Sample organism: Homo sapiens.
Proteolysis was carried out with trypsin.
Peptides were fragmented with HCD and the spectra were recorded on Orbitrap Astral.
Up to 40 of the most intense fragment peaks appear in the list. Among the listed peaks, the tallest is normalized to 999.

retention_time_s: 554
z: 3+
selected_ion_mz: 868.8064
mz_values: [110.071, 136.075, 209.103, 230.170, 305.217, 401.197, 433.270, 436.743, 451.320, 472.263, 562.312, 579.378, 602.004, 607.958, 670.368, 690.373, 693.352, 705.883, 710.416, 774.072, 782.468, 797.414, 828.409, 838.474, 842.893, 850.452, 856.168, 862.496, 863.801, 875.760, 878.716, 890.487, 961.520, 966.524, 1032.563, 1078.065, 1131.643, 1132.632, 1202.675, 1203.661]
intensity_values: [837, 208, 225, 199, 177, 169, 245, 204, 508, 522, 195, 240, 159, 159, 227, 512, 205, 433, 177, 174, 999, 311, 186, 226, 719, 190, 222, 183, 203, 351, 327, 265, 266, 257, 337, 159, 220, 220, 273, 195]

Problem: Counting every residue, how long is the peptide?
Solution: It contains 18 residues.

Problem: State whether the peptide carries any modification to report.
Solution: Yes, the peptide carries a TMTpro tag on the N-terminus and a TMTpro tag on K18.

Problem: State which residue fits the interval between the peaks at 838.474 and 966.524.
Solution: The gap comes to 128.050. The residue that fits is glutamine (Q), residue mass 128.059.

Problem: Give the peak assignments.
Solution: [(451.320, "y1"), (579.378, "y2"), (710.416, "y3"), (838.474, "y4"), (966.524, "y5"), (433.270, "b1"), (562.312, "b2"), (690.373, "b3"), (890.487, "b5"), (961.520, "b6"), (1032.563, "b7"), (1131.643, "b8"), (1202.675, "b9"), (670.368, "b10 2+"), (705.883, "b11 2+"), (693.352, "y9-NH3 2+"), (1078.065, "y17-NH3 2+"), (862.496, "a5"), (209.103, "int. AH"), (110.071, "immonium H")]

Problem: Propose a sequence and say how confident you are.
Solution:
1) (tmtpro)-QEQVTAAVAHAVEQQMQK(tmtpro) | 0.99

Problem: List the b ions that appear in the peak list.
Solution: b1, b2, b3, b5, b6, b7, b8, b9, b10 and b11.

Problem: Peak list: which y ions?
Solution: y1, y2, y3, y4 and y5.

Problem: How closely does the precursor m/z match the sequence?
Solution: The error is -0.5 ppm, given a calculated m/z of 868.8068.